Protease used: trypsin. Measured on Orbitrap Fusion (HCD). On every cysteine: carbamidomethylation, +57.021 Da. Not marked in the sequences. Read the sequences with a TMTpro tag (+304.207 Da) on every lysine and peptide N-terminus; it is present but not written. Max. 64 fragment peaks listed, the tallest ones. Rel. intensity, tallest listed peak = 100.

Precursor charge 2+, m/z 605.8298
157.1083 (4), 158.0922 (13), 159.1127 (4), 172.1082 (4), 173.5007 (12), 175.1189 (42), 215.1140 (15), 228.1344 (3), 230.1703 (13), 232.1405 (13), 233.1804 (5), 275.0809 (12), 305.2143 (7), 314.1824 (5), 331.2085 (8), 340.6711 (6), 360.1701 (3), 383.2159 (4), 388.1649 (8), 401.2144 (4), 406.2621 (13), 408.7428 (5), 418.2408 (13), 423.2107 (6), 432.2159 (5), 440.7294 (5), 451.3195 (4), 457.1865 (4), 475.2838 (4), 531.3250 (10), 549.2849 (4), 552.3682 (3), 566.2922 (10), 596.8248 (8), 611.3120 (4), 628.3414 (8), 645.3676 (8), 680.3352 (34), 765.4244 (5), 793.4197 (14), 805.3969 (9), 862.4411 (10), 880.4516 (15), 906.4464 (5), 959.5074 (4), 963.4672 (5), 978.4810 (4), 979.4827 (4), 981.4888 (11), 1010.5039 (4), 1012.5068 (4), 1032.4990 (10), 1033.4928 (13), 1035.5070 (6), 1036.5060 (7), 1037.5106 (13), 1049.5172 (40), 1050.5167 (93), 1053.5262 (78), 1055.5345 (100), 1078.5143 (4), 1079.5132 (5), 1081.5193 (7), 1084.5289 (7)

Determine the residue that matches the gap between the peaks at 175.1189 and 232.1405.
The separation is 57.0216, consistent with glycine (G) at residue mass 57.0215.

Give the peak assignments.
y1-H2O	157.1083
y1-NH3	158.0922
y1	175.1189
y2-NH3	215.1140
y2	232.1405
whole tag	305.2143
y3-NH3	314.1824
y3	331.2085
int(CNI)	388.1649
y4-NH3	401.2144
b1	406.2621
y4	418.2408
y5	531.3250
b2	566.2922
p-H2O^2+	596.8248
y6-NH3	628.3414
y6	645.3676
b3	680.3352
a4	765.4244
b4	793.4197
y7	805.3969
b5-H2O	862.4411
b5	880.4516

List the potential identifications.
TCNISVGR, 99%

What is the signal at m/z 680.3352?
What appears at m/z 680.3352 is b3, namely the first 3 residues (TCN), charge 1+.